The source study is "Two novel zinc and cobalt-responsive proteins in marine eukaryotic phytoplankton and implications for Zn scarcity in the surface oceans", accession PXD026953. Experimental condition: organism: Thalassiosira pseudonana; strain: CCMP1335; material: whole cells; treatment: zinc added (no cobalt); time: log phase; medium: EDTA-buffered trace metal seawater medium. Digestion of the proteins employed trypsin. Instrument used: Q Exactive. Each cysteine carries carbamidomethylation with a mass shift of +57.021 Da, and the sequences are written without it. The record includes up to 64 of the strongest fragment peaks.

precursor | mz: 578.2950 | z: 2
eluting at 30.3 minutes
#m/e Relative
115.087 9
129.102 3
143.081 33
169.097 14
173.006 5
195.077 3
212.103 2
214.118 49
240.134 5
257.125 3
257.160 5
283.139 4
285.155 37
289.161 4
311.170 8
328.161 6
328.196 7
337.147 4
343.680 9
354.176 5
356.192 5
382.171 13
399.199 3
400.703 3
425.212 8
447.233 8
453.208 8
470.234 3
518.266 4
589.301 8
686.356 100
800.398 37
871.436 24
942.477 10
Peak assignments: 289.161 y3+, 447.233 y5+, 518.266 y6+, 589.301 y7+, 686.356 y8+, 343.680 y8++, 800.398 y9+, 400.703 y9++, 871.436 y10+, 942.477 y11+, 143.081 b2+, 214.118 b3+, 285.155 b4+, 356.192 b5+, 470.234 b6+, 453.208 b6-NH3+, 115.087 a2+, 257.160 a4+, 328.196 a5+, 169.097 int(PA), 212.103 int(NP), 240.134 int(PAA), 257.125 int(AAN), 283.139 int(ANP), 328.161 int(AAAN), 354.176 int(AANP)
Ranking: {"AAAAANPAASAGGR": "high, 99%"}
PTMs: none
Theoretical neutral mass: 1154.5792 Da
Bonds covered: 9 of 13
Residues whose order the peaks leave open: S10-A11, G12-R14